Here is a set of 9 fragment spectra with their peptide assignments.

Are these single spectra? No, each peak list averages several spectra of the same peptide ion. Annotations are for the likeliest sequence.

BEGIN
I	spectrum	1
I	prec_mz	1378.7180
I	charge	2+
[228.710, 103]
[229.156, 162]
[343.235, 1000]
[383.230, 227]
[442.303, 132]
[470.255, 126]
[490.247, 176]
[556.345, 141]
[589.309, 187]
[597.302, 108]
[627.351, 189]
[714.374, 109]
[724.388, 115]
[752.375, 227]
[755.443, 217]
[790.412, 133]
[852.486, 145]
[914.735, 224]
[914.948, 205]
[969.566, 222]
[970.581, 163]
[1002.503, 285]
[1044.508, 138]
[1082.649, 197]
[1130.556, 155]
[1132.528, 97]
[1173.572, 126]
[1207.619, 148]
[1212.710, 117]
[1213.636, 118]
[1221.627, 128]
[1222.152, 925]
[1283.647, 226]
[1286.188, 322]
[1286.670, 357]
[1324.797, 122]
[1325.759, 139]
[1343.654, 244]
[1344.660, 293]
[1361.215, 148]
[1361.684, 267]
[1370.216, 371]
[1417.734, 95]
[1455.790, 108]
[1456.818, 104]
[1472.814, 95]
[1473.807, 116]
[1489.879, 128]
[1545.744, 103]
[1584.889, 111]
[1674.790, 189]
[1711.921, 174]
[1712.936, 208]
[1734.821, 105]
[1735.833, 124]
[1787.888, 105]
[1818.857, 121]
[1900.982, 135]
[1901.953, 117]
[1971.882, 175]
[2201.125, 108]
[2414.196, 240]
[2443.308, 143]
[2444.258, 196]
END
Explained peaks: y3 343.235, y22 2+ 1222.152, p-NH3 2+ 1370.216, y23 2+ isotope 1286.670, y23 2+ 1286.188, b22 2414.196, b12-H2O 1283.647, y9 969.566, y7 755.443, y15 isotope 1712.936, y10 1082.649, b15 1674.790, y15 1711.921, y9 isotope 970.581, y2-NH3 229.156, b22 2+ 1207.619, y22 2443.308, y5 556.345, b17 1900.982, y4 442.303, b11 1173.572, y12 1324.797, y22-NH3 2+ 1213.636, b6 597.302, b20 2201.125, y13 1455.790, b16 1787.888, b14 1545.744
Peptide call: GQKPGEGYN(deam)IQQMLEILTAQNVPVK, fairly confident
Mods: deamidation on N9 | Bonds covered: 15 of 24 | From protein: Protein YchN (ychN, P0AB52) | Species: Escherichia coli

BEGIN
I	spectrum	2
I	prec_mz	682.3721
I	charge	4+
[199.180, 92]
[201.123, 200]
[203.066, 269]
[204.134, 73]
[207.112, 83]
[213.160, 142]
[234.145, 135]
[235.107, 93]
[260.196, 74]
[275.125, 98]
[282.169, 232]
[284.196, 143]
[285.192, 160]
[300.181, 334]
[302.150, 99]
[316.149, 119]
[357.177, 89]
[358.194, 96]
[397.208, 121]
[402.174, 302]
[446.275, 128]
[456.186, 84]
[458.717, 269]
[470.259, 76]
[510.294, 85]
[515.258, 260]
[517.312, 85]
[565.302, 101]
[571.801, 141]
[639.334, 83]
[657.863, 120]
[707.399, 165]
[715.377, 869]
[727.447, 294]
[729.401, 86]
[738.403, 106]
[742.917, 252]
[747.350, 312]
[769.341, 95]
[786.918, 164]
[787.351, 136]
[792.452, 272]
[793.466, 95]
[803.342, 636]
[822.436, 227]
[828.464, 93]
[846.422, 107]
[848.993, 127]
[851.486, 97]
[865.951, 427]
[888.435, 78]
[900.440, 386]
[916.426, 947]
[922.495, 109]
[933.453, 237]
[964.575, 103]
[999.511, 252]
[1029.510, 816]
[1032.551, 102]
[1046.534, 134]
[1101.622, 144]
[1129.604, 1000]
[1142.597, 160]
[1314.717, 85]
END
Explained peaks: y10 1129.604, y6 715.377, y15 2+ 792.452, y14 2+ 742.917, y13 2+ 707.399, internal-VGK 285.192, internal-IVA 284.196, y3 446.275, y16 2+ 848.993, y12 2+ 657.863, y9 1032.551, y10 2+ 565.302, internal-PGF 302.150, b2 275.125, y6 2+ 358.194, y7 828.464, y12 1314.717, internal-PGDW 456.186, y2 260.196
Peptide call: HHVEN(deam)ADLLIVAVGKPGFIPGDWIK, confident
Mods: deamidation on N5 | Bonds covered: 12 of 24 | From protein: Bifunctional protein FolD (folD, P24186) | Species: Escherichia coli

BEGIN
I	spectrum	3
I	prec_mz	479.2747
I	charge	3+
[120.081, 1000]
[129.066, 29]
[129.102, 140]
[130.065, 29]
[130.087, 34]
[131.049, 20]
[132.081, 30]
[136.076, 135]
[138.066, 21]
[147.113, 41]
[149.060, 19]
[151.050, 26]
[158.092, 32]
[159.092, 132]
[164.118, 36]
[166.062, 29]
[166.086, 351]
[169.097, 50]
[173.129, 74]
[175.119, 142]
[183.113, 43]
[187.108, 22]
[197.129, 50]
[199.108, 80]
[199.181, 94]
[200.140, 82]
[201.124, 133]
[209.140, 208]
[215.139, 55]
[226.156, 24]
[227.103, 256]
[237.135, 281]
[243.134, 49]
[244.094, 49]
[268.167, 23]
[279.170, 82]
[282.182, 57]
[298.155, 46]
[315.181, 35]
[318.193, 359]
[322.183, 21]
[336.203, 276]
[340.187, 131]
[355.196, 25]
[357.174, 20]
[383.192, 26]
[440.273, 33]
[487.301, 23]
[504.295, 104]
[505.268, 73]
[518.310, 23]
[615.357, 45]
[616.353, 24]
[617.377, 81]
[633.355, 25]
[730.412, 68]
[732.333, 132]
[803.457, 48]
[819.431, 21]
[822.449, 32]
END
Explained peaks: imm F 120.081, b3-H2O 318.193, y1 166.086, b2 237.135, b3 336.203, internal-PE 227.103, a2 209.140, imm W 159.092, internal-PEI 340.187, b5 504.295, y2 279.170, b6 617.377, internal-PE-CO 199.108, y4 505.268, internal-PAL 282.182, internal-EI-CO 215.139, internal-PA 169.097, internal-VP 197.129, internal-EI 243.134, b7 803.457, internal-WK 315.181, y5 633.355, internal-KPE 355.196, internal-KP 226.156, internal-VPA 268.167
Peptide call: HVVPALWKPEIF, confident
Mods: none | Bonds covered: 8 of 11

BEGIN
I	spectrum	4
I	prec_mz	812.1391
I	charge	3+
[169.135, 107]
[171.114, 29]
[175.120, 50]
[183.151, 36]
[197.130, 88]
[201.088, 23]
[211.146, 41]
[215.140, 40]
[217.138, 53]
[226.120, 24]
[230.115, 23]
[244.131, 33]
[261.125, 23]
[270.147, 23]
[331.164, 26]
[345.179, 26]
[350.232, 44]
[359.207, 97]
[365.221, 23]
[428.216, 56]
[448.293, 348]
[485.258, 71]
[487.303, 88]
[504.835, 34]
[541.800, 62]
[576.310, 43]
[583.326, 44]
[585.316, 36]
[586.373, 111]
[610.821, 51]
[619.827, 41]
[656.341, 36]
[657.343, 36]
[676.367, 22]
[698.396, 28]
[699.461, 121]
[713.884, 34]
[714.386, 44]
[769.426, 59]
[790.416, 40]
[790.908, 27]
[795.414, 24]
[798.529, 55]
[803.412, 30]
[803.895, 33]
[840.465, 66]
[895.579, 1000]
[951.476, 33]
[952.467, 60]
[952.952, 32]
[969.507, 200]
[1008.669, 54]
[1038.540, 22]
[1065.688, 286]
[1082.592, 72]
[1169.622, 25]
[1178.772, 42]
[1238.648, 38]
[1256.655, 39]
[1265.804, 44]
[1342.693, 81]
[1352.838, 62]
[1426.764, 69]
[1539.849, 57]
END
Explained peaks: y8 895.579, y8 2+ 448.293, y10 1065.688, b9 969.507, y6 699.461, y5 586.373, internal-PV-CO 169.135, y3 359.207, internal-PV 197.130, y4 487.303, b10 1082.592, b9 2+ 485.258, b14 1426.764, b8 840.465, b10 2+ 541.800, y13 1352.838, b7 769.426, b15 1539.849, y7 798.529, y9 1008.669, y1 175.120, b14 2+ isotope 714.386, y6 2+ 350.232, y12 1265.804, b11-H2O 2+ 576.310, y11 1178.772, internal-LP 211.146, b12-H2O 2+ 619.827, b12 1256.655, b12-H2O 1238.648, internal-LP-CO 183.151, b11 2+ 585.316, b6 656.341, y9 2+ 504.835, b14 2+ 713.884, internal-DK 244.131, b2 171.114, internal-SSLG 345.179, b11 1169.622, internal-AE 201.088, b13-H2O 2+ 676.367
Peptide call: GLNDKQLAEISSLGLPVIVKPSR, confident
Mods: none | Bonds covered: 17 of 22

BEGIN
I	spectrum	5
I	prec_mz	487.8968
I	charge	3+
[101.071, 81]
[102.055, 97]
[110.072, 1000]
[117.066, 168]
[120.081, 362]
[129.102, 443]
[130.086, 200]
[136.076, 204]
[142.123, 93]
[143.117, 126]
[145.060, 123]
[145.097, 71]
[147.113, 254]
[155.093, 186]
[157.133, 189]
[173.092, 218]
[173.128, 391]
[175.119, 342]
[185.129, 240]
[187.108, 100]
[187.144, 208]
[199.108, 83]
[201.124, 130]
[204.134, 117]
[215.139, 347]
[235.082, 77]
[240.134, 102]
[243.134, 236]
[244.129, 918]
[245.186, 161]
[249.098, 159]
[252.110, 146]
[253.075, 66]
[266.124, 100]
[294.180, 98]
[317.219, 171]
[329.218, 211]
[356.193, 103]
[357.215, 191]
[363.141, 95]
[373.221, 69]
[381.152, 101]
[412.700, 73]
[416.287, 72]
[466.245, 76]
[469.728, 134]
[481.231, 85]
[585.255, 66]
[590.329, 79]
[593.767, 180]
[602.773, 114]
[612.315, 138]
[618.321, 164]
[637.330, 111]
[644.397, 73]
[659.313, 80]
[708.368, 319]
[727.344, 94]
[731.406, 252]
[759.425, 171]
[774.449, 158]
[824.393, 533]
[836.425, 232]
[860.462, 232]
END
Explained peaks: imm H 110.072, y7 824.393, y1-H2O 129.102, imm F 120.081, y1 147.113, y1-NH3 130.086, y10-H2O 2+ 593.767, a2 117.066, y5 612.315, b2 145.060, y10 2+ 602.773, b3-H2O 240.134, internal-ENH 381.152, y2 294.180, imm E 102.055, internal-ENH-H2O 363.141, y6 727.344, y8 2+ 481.231, y11 2+ 659.313, y7 2+ 412.700
Peptide call: GSLENHPDGFNFK, confident
Mods: none | Bonds covered: 8 of 12 | From protein: Inhibitor of vertebrate lysozyme (ivy, P0AD59) | Species: Escherichia coli

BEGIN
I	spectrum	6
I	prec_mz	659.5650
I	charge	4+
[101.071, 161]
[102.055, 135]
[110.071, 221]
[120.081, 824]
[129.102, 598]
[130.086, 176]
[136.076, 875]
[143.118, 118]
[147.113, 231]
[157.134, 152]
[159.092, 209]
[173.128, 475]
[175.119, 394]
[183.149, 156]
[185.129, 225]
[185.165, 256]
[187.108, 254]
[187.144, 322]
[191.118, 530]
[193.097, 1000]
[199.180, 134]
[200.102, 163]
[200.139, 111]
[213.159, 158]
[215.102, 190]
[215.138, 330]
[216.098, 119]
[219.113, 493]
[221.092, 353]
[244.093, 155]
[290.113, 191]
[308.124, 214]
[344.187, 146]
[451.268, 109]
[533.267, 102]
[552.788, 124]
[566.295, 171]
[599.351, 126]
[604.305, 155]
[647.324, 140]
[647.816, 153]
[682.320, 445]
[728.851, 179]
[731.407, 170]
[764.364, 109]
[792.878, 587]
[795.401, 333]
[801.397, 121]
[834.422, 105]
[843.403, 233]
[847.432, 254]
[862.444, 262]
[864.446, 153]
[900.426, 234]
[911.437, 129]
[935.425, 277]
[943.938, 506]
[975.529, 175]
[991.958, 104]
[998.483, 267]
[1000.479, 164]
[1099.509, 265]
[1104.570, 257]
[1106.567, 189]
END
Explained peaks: a2 193.097, imm Y 136.076, y1-H2O 129.102, y17 2+ 792.878, b2 221.092, y20-H2O 2+ 935.425, y23-NH3 2+ 1099.509, y18 2+ 843.403, y1 147.113, imm H 110.071, b3 308.124, b3-H2O 290.113, y15 2+ 728.851, y1-NH3 130.086, y7 604.305, internal-SAG 216.098, y16 2+ 764.364, y6 533.267
Peptide call: GYSLDVLSN(deam)TGAYASHGHSIASAGGNK, fairly confident
Mods: deamidation on N9 | Bonds covered: 9 of 26 | From protein: Putative xanthine dehydrogenase molybdenum-binding subunit XdhA (xdhA, Q46799) | Species: Escherichia coli

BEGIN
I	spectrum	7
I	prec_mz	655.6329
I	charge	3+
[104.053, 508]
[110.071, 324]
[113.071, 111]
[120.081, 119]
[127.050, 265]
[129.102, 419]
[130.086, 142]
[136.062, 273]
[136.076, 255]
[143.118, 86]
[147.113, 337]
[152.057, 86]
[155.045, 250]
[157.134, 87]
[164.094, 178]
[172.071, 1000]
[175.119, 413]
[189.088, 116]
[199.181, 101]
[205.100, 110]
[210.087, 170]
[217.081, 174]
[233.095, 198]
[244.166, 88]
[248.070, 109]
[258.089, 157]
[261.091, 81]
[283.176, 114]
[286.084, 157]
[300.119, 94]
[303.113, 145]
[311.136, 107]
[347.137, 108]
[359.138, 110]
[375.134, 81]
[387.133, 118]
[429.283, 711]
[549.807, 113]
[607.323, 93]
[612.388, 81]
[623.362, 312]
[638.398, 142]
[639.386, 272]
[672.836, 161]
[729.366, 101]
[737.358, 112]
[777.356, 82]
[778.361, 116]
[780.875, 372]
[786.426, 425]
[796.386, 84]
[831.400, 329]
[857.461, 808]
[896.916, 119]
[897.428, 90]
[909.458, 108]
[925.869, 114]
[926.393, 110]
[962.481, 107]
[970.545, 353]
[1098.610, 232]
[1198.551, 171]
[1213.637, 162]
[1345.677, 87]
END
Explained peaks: y8 857.461, y4 429.283, imm M 104.053, y7 786.426, y1-H2O 129.102, y15 2+ 780.875, y9 970.545, y1 147.113, y16 2+ 831.400, imm H 110.071, y6 623.362, imm Y 136.076, b2-H2O 155.045, y11 1098.610, internal-MT 233.095, internal-SE 217.081, y12 1213.637, y13 2+ 672.836, b3-H2O 286.084, y1-NH3 130.086, y17 2+ 896.916, b4-H2O 387.133, internal-TS 189.088, internal-PGK 283.176, y11 2+ 549.807, y14 2+ 737.358, internal-MT-CO 205.100, y12 2+ 607.323, y17 2+ isotope 897.428, internal-EM 261.091, internal-MDGA 375.134
Peptide call: GN(deam)MTSEMDGAIAYGHPGKK, confident
Mods: deamidation on N2 | Bonds covered: 13 of 18 | From protein: 2,7-anhydro-N-acetylneuraminate hydratase (nanY, P39353) | Species: Escherichia coli

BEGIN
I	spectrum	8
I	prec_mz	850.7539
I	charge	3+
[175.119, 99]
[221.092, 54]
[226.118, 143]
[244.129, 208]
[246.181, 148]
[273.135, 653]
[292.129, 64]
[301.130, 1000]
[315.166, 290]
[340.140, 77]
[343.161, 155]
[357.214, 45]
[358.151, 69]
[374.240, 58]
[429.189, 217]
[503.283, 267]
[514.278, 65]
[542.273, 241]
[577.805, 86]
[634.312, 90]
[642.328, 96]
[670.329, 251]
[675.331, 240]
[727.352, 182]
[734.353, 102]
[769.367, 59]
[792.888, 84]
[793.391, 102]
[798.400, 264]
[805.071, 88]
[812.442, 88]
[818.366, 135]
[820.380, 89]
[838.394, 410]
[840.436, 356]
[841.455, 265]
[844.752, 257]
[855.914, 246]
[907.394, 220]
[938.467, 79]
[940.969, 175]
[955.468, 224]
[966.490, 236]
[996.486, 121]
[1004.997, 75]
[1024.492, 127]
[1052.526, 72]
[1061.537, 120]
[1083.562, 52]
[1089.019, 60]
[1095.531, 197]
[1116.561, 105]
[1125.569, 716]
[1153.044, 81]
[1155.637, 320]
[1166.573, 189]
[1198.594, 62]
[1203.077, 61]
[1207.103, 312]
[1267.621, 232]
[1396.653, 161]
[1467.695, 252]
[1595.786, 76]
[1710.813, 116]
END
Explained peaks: b2 301.130, y21 2+ 1125.569, a2 273.135, y7 838.394, b8 840.436, y22 2+ 1207.103, internal-N(deam)KA 315.166, y4 503.283, y14 2+ 798.400, p-H2O 3+ 844.752, y13 1467.695, b6 670.329, y15 2+ 855.914, b5 542.273, y6 675.331, y8 966.490, y11 1267.621, b9 955.468, b4 429.189, internal-N(deam)K 244.129, y9 1095.531, y10 1166.573, b7 727.352, y17 2+ 940.969, y12 1396.653, y2 246.181, b19 2+ 1024.492, y18-NH3 2+ 996.486, y19 2+ 1061.537, y15 1710.813, y21-H2O 2+ 1116.561, b15 2+ isotope 793.391, y13 2+ 734.353, b12 2+ 642.328, y11 2+ 634.312, y7-H2O 820.380, a8 812.442, y22 3+ 805.071, b11 2+ 577.805, b15 2+ 792.888, b21 2+ 1153.044, b17 2+ 938.467, b3-H2O 340.140, y14 1595.786, y18 2+ 1004.997, y19-H2O 2+ 1052.526, b3 358.151, a5 514.278, internal-YGA 292.129, y22-NH3 2+ 1198.594, b20 2+ 1089.019, y3 374.240, internal-YG 221.092, b10 1083.562, y3-NH3 357.214
Peptide call: HYGALQGLN(deam)KAETAEKYGDEQVK, confident
Mods: deamidation on N9 | Bonds covered: 20 of 22 | From protein: 2,3-bisphosphoglycerate-dependent phosphoglycerate mutase (gpmA, P62707) | Species: Escherichia coli

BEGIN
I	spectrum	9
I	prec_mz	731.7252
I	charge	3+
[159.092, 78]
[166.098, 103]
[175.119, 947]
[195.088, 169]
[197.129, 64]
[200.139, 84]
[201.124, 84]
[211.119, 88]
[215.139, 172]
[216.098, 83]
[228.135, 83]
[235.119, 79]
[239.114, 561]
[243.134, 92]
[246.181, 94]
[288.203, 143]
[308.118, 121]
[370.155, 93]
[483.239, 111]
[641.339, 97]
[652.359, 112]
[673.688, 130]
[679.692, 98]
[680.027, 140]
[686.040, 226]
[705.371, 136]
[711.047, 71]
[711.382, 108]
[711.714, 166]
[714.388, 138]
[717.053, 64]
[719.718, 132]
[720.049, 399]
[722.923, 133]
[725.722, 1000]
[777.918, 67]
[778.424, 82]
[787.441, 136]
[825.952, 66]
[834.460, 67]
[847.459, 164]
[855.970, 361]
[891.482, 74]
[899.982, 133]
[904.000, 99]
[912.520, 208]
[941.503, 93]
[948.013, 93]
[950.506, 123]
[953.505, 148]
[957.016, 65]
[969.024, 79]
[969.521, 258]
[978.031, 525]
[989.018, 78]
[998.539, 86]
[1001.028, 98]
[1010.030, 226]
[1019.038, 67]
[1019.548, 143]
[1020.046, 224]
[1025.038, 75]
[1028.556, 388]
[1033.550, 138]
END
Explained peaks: p-H2O 3+ 725.722, y1 175.119, b2 239.114, y15 2+ 978.031, y16 2+ 1028.556, y13 2+ 855.970, y15-NH3 2+ 969.521, y16 3+ 686.040, b16 2+ 1010.030, y16-NH3 2+ 1020.046, y14 2+ 912.520, internal-IT 215.139, y13-NH3 2+ 847.459, y16-H2O 2+ 1019.548, y12 2+ 787.441, y11 2+ 722.923, y15 3+ 652.359, b4 483.239, y14-NH3 2+ 904.000, b16-H2O 2+ 1001.028, b3 370.155, a2 211.119, y15-H2O 2+ 969.024, internal-IT-H2O 197.129
Peptide call: HTMIHEQITRLFHAFRR, fairly confident
Mods: none | Bonds covered: 7 of 16 | From protein: Citrate synthase (gltA, P0ABH7) | Species: Escherichia coli

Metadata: Species: Escherichia coli. Fragmentation was carried out by HCD.